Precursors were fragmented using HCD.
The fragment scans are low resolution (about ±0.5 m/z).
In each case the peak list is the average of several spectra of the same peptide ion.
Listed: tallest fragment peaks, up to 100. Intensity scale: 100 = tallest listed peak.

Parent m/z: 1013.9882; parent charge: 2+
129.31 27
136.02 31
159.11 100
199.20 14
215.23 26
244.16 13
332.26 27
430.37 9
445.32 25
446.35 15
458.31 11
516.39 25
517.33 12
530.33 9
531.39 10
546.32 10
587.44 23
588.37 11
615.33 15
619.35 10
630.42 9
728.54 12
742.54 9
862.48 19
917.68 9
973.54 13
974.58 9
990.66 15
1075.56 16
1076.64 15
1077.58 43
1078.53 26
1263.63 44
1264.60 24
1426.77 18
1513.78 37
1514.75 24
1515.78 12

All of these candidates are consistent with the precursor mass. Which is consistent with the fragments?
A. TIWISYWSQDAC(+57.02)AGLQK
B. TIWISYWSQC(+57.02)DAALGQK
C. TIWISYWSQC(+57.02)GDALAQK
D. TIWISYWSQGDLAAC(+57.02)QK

Pick B, TIWISYWSQC(+57.02)DAALGQK.

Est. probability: 99%
Annotation: imm(Y) (136.02) | imm(W) (159.11) | b2 (215.23) | y3 (332.26) | y4 (445.32) | y5 (516.39) | y10-H2O++ (530.33) | y6 (587.44) | y6 13C (588.37) | y8 (862.48) | y9-NH3 (973.54) | y9-NH3 13C (974.58) | y9 (990.66) | y10 (1077.58) | y10 13C (1078.53) | y11 (1263.63) | y11 13C (1264.60) | y12 (1426.77) | y13 (1513.78) | y13 13C (1514.75)